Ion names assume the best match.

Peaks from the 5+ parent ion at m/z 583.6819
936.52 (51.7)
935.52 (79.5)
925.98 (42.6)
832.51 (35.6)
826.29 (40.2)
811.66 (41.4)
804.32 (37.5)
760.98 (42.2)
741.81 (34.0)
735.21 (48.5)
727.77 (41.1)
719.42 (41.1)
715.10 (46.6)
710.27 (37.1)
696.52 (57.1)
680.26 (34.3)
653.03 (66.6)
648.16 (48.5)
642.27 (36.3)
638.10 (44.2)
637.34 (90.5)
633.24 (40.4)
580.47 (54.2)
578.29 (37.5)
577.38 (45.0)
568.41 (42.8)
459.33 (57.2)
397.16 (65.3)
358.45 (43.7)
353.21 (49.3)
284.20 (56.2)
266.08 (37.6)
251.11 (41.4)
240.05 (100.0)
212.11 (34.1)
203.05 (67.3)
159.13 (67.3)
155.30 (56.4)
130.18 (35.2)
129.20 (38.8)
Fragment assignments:
284.20: y2 +HK
397.16: y3 +L
696.52: y5 +IW
935.52: b8
159.13: immonium W
936.52: b8 isotope
Best candidate: QQLADELHYTGDKNDSASMNIWLHK
Confidence: 60%
Competing matches: none
Observed mass: 2913.373 Da

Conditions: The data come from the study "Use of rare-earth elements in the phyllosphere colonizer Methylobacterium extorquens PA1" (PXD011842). Organism of origin: Methylorubrum extorquens PA1. Recorded for this sample: strain: PA1; material: bacterial cells; setting: in planta (Arabidopsis thaliana phyllosphere). The enzyme used for digestion was trypsin. Spectra were recorded on Orbitrap Fusion using HCD fragmentation. The fragment scans are low resolution (about ±0.5 m/z).